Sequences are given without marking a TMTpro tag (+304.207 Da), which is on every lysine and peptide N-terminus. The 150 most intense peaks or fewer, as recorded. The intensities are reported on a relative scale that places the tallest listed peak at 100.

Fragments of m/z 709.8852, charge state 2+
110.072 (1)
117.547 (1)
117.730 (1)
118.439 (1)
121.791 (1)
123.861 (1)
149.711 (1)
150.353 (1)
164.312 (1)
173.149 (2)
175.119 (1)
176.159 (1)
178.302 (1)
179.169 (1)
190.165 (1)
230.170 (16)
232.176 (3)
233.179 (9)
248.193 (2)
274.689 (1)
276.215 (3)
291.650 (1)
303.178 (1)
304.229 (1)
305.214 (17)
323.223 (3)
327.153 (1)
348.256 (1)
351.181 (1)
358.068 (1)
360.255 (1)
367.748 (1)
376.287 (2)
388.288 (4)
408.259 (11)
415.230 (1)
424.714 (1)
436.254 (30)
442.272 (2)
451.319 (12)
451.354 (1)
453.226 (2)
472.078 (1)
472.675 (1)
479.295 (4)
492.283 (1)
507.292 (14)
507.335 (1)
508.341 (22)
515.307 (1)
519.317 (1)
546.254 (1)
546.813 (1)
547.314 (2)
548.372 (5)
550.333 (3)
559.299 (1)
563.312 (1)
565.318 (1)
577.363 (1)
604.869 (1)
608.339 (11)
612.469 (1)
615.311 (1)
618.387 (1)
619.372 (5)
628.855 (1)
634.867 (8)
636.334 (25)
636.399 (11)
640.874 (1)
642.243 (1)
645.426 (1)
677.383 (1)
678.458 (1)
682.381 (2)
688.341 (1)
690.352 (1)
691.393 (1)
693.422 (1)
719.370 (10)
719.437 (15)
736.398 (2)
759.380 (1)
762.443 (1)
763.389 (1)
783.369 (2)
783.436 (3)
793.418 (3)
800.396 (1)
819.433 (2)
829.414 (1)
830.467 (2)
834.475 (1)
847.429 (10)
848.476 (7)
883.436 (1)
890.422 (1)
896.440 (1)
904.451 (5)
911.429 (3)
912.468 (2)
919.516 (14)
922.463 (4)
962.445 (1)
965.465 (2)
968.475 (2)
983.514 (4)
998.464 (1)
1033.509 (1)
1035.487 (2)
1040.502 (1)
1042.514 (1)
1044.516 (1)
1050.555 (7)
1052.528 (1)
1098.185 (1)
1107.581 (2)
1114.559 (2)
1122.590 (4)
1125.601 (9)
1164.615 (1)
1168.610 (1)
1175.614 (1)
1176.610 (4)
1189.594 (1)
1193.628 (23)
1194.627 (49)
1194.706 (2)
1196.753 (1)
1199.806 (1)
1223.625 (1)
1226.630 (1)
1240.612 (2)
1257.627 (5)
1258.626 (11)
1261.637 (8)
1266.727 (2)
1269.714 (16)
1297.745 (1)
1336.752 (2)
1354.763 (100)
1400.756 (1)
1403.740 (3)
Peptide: MAEM(+15.99)QGK (confidence 0.99)
Modifications: oxidation on M4
Formula: C47[13C]14H105N11[15N]4O18S2
Precursor error: +0.3 ppm
Matched intensity: 37%
Backbone bonds with an ion: 6 of 6
Order not fixed by the main ion series: none
What each peak is:
y(1) 451.32
y(2) 508.34
y(3) 636.40
y(4) 783.44
y(5) 912.47
y(6) 983.51
b(1) 436.25
b(2) 507.29
b(3) 636.33
b(4) 783.37
b(5) 911.43
y(3)-H2O 618.39
y(3)-NH3 619.37
y(4)-CH4SO 719.44
y(5)-CH4SO 848.48
y(6)-CH4SO 919.52
b(4)-CH4SO 719.37
b(5)-CH4SO 847.43
b(6)-CH4SO 904.45
a(1) 408.26
a(2) 479.30
a(3) 608.34
a(5) 883.44
cleaved tag 305.21

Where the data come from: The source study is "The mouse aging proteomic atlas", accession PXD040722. Sample from Mus musculus. Sample details: strain: C57BL/6J; genotype: wild type; mixed in run: ages 6, 15, 24 and 30 months. Proteins were digested with trypsin. The mass spectrometer used for acquisition was Orbitrap Fusion Lumos.